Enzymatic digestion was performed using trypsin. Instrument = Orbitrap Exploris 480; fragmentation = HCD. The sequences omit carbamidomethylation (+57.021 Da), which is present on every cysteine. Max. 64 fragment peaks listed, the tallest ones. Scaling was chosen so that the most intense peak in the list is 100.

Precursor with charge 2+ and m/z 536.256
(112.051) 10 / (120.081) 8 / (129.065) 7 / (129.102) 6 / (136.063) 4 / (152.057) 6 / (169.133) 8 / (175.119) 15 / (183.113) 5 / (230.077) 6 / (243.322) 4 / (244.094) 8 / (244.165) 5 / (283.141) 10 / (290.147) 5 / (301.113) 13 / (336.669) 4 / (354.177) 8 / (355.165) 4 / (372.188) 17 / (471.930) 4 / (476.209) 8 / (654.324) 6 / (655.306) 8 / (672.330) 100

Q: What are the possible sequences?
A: AGDGVPVGEDR, 0.99

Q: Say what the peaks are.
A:
ion	m/z
y(1) +R	175.119
y(2) +D	290.147
y(4) +GE	476.209
y(6) +PV	672.330
y(6)^2+	336.669
b(2) +AG	129.065
b(3) +D	244.094
b(4) +G	301.113
y(6)-H2O	654.324
y(6)-NH3	655.306
internal GDG	230.077

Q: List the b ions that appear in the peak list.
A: b2, b3 and b4.

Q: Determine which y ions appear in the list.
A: y1, y2, y4 and y6.

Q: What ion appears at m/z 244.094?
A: Identity of m/z 244.094: b(3) - the first 3 residues (AGD), charge 1+.